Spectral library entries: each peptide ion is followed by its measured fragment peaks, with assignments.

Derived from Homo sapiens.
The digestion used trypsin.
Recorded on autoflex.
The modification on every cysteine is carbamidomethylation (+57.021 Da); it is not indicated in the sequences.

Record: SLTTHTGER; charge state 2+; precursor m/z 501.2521
(173.128,33) "a2"
(239.117,50)
(278.125,35)
(284.158,108) "b3-H2O"
(291.145,34) "y5-H2O++"
(300.148,54) "y5++"
(300.647,57)
(305.137,31)
(318.149,29)
(343.651,35)
(350.670,62) "y6++"
(361.177,55) "y3"
(361.195,38)
(385.205,45) "b4-H2O"
(391.191,39)
(401.193,173) "y7++"
(458.236,31)
(462.227,516) "y4"
(483.240,112)
(483.734,33)
(492.751,38)
(522.266,36) "b5-H2O"
(581.271,56) "y5-H2O"
(581.284,48)
(582.266,118)
(599.285,734) "y5"
(627.274,36)
(656.303,59)
(682.322,71) "y6-H2O"
(683.301,61) "y6-NH3"
(700.332,688) "y6"
(740.347,33)
(741.347,37)
(757.339,40)
(758.354,37)
(766.362,40)
(783.372,70) "y7-H2O"
(784.354,117) "y7-NH3"
(801.382,999) "y7"
(806.400,32)
Match probability: 99%

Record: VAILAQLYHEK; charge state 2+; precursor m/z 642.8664
(284.195,373) "b3"
(314.188,177)
(355.226,198)
(370.252,124)
(405.213,304) "internal QLY"
(409.713,146)
(413.211,124) "y3"
(414.205,121)
(501.268,181) "y8++"
(530.269,237)
(532.301,139)
(546.260,125)
(551.352,119)
(564.810,225)
(568.288,217)
(576.285,133) "y4"
(689.355,235) "y5"
(690.379,121)
(692.366,239)
(727.399,149)
(729.447,133)
(742.359,141)
(800.377,270)
(801.393,139)
(801.527,198)
(817.416,246) "y6"
(818.418,601)
(828.391,155)
(835.453,127)
(854.484,180)
(855.375,133)
(870.455,144) "y7-H2O"
(872.444,125)
(888.457,697) "y7"
(888.481,167)
(955.132,246)
(1001.540,999) "y8"
(1114.634,556) "y9"
(1138.622,119) "b10"
(1185.684,155) "y10"
Match probability: 99%